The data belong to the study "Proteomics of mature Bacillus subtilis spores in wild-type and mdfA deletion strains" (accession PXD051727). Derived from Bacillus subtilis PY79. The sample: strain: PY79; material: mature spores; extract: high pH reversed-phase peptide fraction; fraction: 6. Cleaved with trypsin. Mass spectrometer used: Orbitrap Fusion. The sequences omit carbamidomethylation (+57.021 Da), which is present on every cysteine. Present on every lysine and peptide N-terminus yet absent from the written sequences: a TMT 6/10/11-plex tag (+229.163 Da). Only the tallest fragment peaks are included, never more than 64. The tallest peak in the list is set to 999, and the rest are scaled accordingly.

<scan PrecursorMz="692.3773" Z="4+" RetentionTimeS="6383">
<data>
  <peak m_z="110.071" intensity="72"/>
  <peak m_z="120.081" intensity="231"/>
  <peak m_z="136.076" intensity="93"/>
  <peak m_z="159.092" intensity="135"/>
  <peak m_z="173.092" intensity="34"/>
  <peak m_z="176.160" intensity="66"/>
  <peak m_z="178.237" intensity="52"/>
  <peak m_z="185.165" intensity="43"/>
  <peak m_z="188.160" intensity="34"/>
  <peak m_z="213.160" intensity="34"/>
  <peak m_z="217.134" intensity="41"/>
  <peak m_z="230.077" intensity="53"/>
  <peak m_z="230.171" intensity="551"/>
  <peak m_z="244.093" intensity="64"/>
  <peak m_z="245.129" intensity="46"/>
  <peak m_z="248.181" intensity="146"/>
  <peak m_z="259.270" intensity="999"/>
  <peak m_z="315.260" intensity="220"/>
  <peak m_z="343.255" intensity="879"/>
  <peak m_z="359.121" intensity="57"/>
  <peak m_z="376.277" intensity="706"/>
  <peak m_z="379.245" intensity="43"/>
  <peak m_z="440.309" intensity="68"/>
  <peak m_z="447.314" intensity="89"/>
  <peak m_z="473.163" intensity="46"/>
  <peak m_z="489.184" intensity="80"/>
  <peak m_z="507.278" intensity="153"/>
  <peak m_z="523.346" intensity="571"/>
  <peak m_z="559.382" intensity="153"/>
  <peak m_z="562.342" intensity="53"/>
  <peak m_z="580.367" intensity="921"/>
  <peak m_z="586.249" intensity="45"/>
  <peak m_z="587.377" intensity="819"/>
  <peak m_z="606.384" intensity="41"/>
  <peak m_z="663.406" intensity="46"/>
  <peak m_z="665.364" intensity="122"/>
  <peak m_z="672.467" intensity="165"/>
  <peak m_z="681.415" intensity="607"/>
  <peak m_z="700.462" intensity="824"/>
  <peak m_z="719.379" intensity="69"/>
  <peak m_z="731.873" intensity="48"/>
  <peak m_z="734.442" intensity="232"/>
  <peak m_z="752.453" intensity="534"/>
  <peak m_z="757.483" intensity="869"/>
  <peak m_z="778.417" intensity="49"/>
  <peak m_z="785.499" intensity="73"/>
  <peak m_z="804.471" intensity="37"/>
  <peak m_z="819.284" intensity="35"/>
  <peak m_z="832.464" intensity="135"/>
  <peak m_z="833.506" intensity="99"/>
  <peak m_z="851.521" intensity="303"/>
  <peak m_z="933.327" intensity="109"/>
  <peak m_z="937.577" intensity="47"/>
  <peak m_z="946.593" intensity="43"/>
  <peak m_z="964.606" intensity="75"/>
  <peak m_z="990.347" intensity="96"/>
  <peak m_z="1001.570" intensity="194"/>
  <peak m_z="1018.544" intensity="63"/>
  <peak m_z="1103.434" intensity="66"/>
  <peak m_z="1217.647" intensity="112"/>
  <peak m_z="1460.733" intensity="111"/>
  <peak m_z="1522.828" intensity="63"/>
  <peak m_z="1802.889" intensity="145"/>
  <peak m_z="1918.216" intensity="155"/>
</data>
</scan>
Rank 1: IPFIGPM(+15.99)SENEDNILVATGFK
Probability: 99%
Chemical formula: C120[13C]8H202N26[15N]2O37S
Error: +3.1 ppm
Matched intensity: 76%
Protein match: Putative Rieske 2Fe-2S iron-sulfur protein YhfW (yhfW, O07622)
Protein positions: 342-362
Precursor neutral mass: 2765.480 Da
Residues the ladder does not order: P6-M7, S8-E9, N10-E11, D12-I14
Peak labels:
  120.081 imm(F)
  173.092 internal AT
  185.165 internal LV-CO
  213.160 internal LV
  217.134 internal PF-CO
  230.077 internal DN
  230.171 cleaved tag
  244.093 internal EN
  245.129 internal PF
  315.260 a1
  343.255 b1
  359.121 internal NED
  376.277 y1
  440.309 b2
  473.163 internal NEDN
  523.346 y2
  559.382 a3
  580.367 y3
  587.377 b3
  663.406 y4-H2O
  672.467 a4
  681.415 y4
  700.462 b4
  734.442 y5-H2O
  752.453 y5
  757.483 b5
  833.506 y6-H2O
  851.521 y6
  937.577 b7-CH4SO
  946.593 y7-H2O
  964.606 y7
  1001.570 b7
  1217.647 b9
  1460.733 b11
  1802.889 b14